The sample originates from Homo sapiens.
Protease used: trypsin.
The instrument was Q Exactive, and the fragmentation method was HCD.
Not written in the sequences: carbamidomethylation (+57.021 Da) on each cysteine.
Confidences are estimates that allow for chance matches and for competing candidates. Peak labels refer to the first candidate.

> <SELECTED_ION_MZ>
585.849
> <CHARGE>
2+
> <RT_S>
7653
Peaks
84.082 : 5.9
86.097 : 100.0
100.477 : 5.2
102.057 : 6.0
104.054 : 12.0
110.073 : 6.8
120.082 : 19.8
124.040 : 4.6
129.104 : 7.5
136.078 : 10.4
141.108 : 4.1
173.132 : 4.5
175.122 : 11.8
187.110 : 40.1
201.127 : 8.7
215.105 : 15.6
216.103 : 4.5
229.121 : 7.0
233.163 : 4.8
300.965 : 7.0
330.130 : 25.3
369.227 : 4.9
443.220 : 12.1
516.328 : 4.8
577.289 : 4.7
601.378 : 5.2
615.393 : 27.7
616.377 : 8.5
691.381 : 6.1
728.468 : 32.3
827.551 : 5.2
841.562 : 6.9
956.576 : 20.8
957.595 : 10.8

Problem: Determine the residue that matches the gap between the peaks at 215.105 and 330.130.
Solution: Delta = 115.025; match: aspartate (D) (residue mass 115.027).

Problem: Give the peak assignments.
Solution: y1+ +R at 175.122; y4+ +EVL at 516.328; y5+ +V at 615.393; y6+ +I at 728.468; y7+ +L at 841.562; y8+ +D at 956.576; b2+ +DV at 215.105; b3+ +D at 330.130; b4+ +L at 443.220; a2+ at 187.110; DL-CO internal at 201.127; DL internal at 229.121; Imm-L/I at 86.097; Imm-E at 102.057

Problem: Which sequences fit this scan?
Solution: DVDLIVEVLR (near certain)

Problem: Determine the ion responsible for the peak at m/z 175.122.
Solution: m/z 175.122: y1+, the last residue (R), charge 1+.